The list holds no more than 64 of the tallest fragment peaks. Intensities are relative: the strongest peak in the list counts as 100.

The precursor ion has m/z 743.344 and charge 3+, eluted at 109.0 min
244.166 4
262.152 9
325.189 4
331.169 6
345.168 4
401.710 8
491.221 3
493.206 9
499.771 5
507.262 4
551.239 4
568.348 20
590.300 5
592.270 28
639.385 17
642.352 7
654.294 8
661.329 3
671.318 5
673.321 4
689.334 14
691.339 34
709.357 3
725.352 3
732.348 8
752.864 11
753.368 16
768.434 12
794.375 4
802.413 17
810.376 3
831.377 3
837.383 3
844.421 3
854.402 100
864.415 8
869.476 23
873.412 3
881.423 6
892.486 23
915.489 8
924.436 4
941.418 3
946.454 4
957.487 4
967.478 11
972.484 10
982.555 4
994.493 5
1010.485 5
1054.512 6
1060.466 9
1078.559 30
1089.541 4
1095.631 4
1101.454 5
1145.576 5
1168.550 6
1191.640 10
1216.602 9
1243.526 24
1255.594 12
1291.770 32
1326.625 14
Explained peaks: y2 262.152, y4 491.221, y5 592.270, y6-18 673.321, y6 691.339, y13^2 732.348, y7-17 837.383, y7 854.402, y8 967.478, y9 1054.512, b10 1060.466, y10 1168.550, b12-18 1243.526, y11 1255.594, y12 1326.625
Best hit: AAC(cam)DFLSHASNSIYVTNDSR (99%)
Mods: carbamidomethylation on C3 | Calculated monoisotopic mass: 2226.9964 Da | Matched intensity: 40% | Cleavages seen: 11 of 19 | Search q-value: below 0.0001 | From protein: Cytoadherence-linked asexual protein (BN1205_013470, B6KQU6) | Residues: 963-982 | Neutral mass: 2227.010 Da

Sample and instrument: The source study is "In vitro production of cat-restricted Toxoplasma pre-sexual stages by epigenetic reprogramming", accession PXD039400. Species listed for the study: Homo sapiens and Toxoplasma gondii RH. Sample details: strain: RH AP2XII-1 mAID / AP2XI-2 mAID; material: infected human foreskin fibroblast cells; genotype: AP2XII-1 and AP2XI-2 conditional double knockdown (auxin-inducible degron); treatment: indole-3-acetic acid (AP2 depletion); time: 48 h; medium: DMEM with 10% fetal bovine serum. The digest was prepared with trypsin. The instrument in this experiment was Q Exactive HF.